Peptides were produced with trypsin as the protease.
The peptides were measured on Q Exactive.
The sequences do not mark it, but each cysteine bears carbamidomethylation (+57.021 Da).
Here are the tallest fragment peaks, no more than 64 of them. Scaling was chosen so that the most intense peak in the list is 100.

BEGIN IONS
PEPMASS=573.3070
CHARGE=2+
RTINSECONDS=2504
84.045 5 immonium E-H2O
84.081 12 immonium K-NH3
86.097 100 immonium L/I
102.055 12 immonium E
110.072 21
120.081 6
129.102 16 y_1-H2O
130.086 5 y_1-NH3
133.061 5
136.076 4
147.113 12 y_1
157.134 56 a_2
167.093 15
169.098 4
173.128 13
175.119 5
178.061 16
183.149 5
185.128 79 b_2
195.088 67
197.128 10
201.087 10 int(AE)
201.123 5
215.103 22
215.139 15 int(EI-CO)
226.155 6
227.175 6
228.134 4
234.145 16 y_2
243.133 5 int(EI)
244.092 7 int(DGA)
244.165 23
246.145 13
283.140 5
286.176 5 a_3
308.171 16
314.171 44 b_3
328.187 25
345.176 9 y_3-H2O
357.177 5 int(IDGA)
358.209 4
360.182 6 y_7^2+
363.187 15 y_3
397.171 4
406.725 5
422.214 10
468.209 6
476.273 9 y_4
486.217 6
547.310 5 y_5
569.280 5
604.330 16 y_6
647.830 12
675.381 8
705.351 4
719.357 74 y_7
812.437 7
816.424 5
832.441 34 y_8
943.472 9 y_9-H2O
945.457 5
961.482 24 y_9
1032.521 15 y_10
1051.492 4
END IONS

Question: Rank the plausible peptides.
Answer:
1. LAEIDGAIESK (99%)

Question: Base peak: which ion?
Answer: Identity of m/z 86.097: immonium L/I - the immonium ion of leucine or isoleucine.

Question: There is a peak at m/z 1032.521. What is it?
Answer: The peak at m/z 1032.521 belongs to y_10, i.e. the last 10 residues (AEIDGAIESK), charge 1+.